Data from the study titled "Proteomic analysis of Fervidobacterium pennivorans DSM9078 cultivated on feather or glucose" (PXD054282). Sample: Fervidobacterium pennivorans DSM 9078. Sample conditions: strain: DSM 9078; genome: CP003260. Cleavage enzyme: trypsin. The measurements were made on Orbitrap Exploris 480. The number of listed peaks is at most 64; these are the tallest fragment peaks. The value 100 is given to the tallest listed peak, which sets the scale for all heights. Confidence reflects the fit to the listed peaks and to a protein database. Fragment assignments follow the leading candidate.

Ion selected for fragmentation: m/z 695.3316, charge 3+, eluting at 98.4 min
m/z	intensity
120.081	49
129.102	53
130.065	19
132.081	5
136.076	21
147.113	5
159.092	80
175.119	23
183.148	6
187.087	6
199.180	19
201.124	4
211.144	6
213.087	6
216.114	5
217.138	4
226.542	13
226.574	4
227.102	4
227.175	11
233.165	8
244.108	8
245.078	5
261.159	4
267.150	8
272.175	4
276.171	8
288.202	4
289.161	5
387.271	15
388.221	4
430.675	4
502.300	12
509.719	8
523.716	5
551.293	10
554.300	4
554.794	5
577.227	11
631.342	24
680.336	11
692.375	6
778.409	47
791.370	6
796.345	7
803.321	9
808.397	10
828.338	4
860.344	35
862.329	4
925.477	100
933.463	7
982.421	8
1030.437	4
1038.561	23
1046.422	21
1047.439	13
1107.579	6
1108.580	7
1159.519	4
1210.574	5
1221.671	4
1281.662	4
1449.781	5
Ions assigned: {"175.119": "y1", "288.202": "y2", "387.271": "y3", "502.300": "y4", "631.342": "y5", "778.409": "y6", "925.477": "y7", "1038.561": "y8", "1281.662": "y10", "933.463": "y15²⁺", "577.227": "b5", "803.321": "b7", "860.344": "b8", "430.675": "b8²⁺", "1046.422": "b9", "523.716": "b9²⁺", "1159.519": "b10", "796.345": "b8-CH4SO", "982.421": "b9-CH4SO", "213.087": "internal-DP", "216.114": "internal-GW-CO", "227.102": "internal-PE", "233.165": "internal-IF-CO", "244.108": "internal-GW", "245.078": "internal-ED", "261.159": "internal-IF", "120.081": "immonium F", "159.092": "immonium W"}
Peptide: M[Oxidation]AKDDPEGWIFFEDVLR 0.99
Mods: oxidation on M1; Molecular formula: C95H138N22O29S; Calculated mass: 2082.9721 Da; Mass error: +0.4 ppm; Explained intensity: 63%; Backbone bonds with an ion: 12 of 16; Species: Fervidobacterium pennivorans